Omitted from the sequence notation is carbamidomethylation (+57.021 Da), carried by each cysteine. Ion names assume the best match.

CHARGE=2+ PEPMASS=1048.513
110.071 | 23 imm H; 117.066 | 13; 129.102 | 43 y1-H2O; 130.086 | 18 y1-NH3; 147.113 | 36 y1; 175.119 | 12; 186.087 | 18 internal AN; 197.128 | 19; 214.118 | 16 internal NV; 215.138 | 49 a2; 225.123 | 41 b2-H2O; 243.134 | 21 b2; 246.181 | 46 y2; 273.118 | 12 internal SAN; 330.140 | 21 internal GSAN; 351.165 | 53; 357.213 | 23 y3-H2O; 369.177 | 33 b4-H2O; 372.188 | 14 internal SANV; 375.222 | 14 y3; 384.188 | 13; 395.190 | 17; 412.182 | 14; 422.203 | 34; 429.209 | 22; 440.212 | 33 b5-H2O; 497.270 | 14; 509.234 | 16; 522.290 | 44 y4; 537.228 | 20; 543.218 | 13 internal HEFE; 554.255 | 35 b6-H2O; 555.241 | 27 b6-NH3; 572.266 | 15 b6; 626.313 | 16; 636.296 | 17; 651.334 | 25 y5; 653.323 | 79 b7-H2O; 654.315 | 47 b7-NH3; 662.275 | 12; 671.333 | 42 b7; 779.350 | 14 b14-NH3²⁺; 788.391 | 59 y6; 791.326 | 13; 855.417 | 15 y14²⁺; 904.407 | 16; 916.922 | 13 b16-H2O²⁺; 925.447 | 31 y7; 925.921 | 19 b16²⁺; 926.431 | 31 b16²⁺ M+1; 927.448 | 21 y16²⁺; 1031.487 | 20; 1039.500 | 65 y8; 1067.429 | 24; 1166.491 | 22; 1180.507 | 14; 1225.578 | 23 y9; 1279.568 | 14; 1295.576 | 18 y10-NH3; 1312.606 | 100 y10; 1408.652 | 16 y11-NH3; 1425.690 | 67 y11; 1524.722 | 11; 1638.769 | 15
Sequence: ELGSANVISWNHHEFEVK - 99%
Mods: none | Theoretical neutral mass: 2095.0123 Da | Species: Homo sapiens

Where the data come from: The sample derives from Homo sapiens. Sample conditions: run type: fraction series; strain: MHCC97H; material: cells; health: hepatocellular carcinoma; method: Q Exactive, data-dependent LC-MS/MS. Fragmentation method: HCD.